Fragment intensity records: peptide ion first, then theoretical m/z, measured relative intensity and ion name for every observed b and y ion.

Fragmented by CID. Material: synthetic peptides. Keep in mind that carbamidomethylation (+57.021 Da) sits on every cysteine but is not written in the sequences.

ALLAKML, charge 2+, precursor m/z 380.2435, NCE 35
132.102 20 y1
185.128 370 b2
288.183 80 y5²⁺
298.213 120 b3
344.725 20 y6²⁺
369.250 30 b4
391.237 30 y3
462.274 240 y4
575.359 999 y5
628.385 60 b6

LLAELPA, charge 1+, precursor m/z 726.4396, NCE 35
298.213 20 b3
427.255 180 b4
429.234 30 y4
540.339 999 b5
637.392 10 b6

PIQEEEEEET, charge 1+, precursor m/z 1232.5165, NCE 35
468.245 50 b4
597.288 100 b5
726.330 150 b6
855.373 240 b7
894.321 20 y7
984.416 480 b8
1022.380 40 y8
1113.458 999 b9

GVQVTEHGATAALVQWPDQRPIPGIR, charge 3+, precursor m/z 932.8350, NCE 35
285.156 70 b3
288.203 10 y2
345.224 20 y3
376.190 20 b7²⁺
384.224 40 b4
440.220 20 b9²⁺
442.277 60 y4
468.791 619 y8²⁺
485.272 90 b5
555.361 30 y5
561.781 30 b12²⁺
574.830 80 y10²⁺
614.314 40 b6
618.323 20 b13²⁺
652.414 170 y6
667.857 20 b14²⁺
731.886 60 b15²⁺
751.373 220 b7
781.434 130 y13²⁺
808.515 80 y7
824.926 60 b16²⁺
837.976 310 y14²⁺
873.452 90 b17²⁺
879.432 110 b9
909.013 130 y16²⁺
936.574 210 y8
959.536 210 y17²⁺
980.480 40 b10
994.995 100 b19²⁺
1023.566 999 y19²⁺
1051.517 80 b11
1073.045 40 b20²⁺
1092.095 949 y20²⁺
1121.572 30 b21²⁺
1122.554 60 b12
1148.653 110 y10
1156.617 569 y21²⁺
1178.114 200 b22²⁺
1207.140 859 y22²⁺
1226.640 30 b23²⁺
1235.638 70 b13
1255.151 70 b24²⁺
1256.675 310 y23²⁺
1311.693 150 b25²⁺
1320.704 30 y24²⁺
1334.706 40 b14
1370.238 10 y25²⁺
1462.791 40 y12
1648.844 10 b16
1860.924 140 b18

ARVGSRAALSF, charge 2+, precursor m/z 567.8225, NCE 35
166.086 110 y1
228.146 230 b2
236.137 10 b5²⁺
253.118 440 y2
314.188 330 b6²⁺
327.214 60 b3
332.692 20 y6²⁺
349.706 60 b7²⁺
366.202 30 y3
384.235 50 b4
385.225 230 b8²⁺
441.767 450 b9²⁺
454.253 50 y9²⁺
471.267 310 b5
485.283 879 b10²⁺
508.277 30 y5
532.304 110 y10²⁺
627.369 80 b6
664.378 60 y6
698.406 30 b7
751.410 60 y7
769.443 30 b8
808.431 410 y8
882.527 10 b9
907.500 999 y9
969.559 20 b10

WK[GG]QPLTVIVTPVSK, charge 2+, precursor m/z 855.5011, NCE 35
333.213 10 y3
372.237 50 y7²⁺
429.224 260 b2
430.266 230 y4
472.295 20 y9²⁺
484.272 30 b7²⁺
531.314 120 y5
540.814 40 b8²⁺
557.283 509 b3
577.363 30 y11²⁺
590.348 10 b9²⁺
630.382 110 y6
641.392 40 y12²⁺
654.336 20 b4
689.398 30 b11²⁺
738.932 40 b12²⁺
743.466 230 y7
762.461 210 y13²⁺
767.420 80 b5
782.448 70 b13²⁺
842.535 80 y8
868.468 30 b6
943.582 120 y9
967.536 110 b7
1056.666 20 y10
1080.620 110 b8
1153.719 999 y11
1179.688 120 b9
1280.736 170 b10
1281.778 739 y12
1476.857 10 b12
1563.889 50 b13

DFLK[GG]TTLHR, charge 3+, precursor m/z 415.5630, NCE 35
175.119 40 y1
213.135 20 y3²⁺
263.103 220 b2
263.658 30 y4²⁺
312.178 50 y2
314.182 60 y5²⁺
376.187 50 b3
425.262 50 y3
435.251 320 y6²⁺
491.793 999 y7²⁺
526.310 30 y4
565.327 200 y8²⁺
618.325 10 b4
627.357 30 y5

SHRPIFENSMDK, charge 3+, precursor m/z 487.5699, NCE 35
147.113 40 y1
191.103 30 b3²⁺
197.094 20 y3²⁺
225.098 170 b2
239.630 20 b4²⁺
262.140 80 y2
296.172 120 b5²⁺
369.706 250 b6²⁺
381.199 110 b3
393.180 40 y3
434.227 300 b7²⁺
435.687 130 y7²⁺
478.252 450 b4
480.212 110 y4
491.249 30 b8²⁺
534.765 280 b9²⁺
540.755 100 y9²⁺
591.336 240 b5
594.255 260 y5
600.285 100 b10²⁺
618.806 999 y10²⁺
657.798 599 b11²⁺
687.335 130 y11²⁺
723.298 200 y6
738.405 90 b6
867.447 40 b7
870.366 140 y7
983.450 10 y8
1068.522 10 b9
1080.503 10 y9

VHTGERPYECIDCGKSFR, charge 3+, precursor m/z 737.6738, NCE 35
237.135 90 b2
338.182 20 b3
377.687 50 y6²⁺
389.204 10 b7²⁺
409.219 50 y3
470.735 20 b8²⁺
491.742 20 y8²⁺
524.246 20 b5
535.257 20 b9²⁺
537.314 20 y4
571.758 30 y9²⁺
594.336 60 y5
615.272 40 b10²⁺
636.279 50 y10²⁺
671.814 60 b11²⁺
680.347 70 b6
717.811 100 y11²⁺
729.328 539 b12²⁺
754.366 140 y6
766.337 30 y12²⁺
777.400 10 b7
809.343 20 b13²⁺
837.854 90 b14²⁺
844.388 60 y13²⁺
869.393 80 y7
901.901 60 b15²⁺
908.909 30 y14²⁺
937.420 340 y15²⁺
940.464 20 b8
945.417 50 b16²⁺
982.477 40 y8
987.943 999 y16²⁺
1018.951 60 b17²⁺
1056.473 20 y17²⁺
1069.506 20 b9
1142.508 20 y9
1229.537 20 b10
1457.648 20 b12

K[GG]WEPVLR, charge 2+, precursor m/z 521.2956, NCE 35
175.119 70 y1
288.203 60 y2
387.271 20 y3
400.227 20 y6²⁺
429.224 400 b2
434.240 10 b6²⁺
484.324 999 y4
558.267 460 b3
613.367 909 y5
754.388 40 b5
799.446 190 y6
867.472 90 b6

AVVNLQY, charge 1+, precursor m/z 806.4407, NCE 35
310.140 60 y2
384.224 80 b4
423.224 60 y3
497.308 729 b5
537.267 130 y4
625.367 999 b6
636.335 160 y5

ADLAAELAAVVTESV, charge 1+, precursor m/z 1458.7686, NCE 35
684.356 51 b7
755.393 139 b8
826.430 354 b9
925.499 999 b10
1024.567 873 b11
1125.615 228 b12
1254.658 480 b13
1341.690 860 b14

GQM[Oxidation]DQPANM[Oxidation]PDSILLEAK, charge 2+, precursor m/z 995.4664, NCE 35
333.123 20 b3
347.193 60 y3
448.150 50 b4
460.277 90 y4
573.361 150 y5
576.208 250 b5
659.340 10 y12²⁺
673.261 30 b6
686.445 30 y6
707.866 30 y13²⁺
744.298 50 b7
771.895 110 y14²⁺
773.477 120 y7
829.409 20 y15²⁺
858.341 80 b8
888.504 50 y8
902.926 70 y16²⁺
966.956 20 y17²⁺
985.556 559 y9
1005.376 40 b9
1132.592 230 y10
1217.456 50 b11
1246.635 150 y11
1304.488 10 b12
1317.672 50 y12
1414.725 999 y13
1417.572 80 b13
1530.656 50 b14
1542.783 40 y14
1643.740 70 b15
1657.810 30 y15
1772.783 60 b16
1843.820 20 b17

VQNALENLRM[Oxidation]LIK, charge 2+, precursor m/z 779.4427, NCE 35
342.177 500 b3
413.214 250 b4
520.316 250 y4
593.306 999 b10²⁺
608.858 250 y10²⁺
649.848 999 b11²⁺
655.341 500 b6
665.879 500 y11²⁺
676.417 500 y5
706.390 749 b12²⁺
729.909 749 y12²⁺
903.544 500 y7
1032.587 749 y8
1038.569 500 b9
1145.671 500 y9
1216.708 500 y10
1298.688 500 b11
1330.751 500 y11
1411.773 999 b12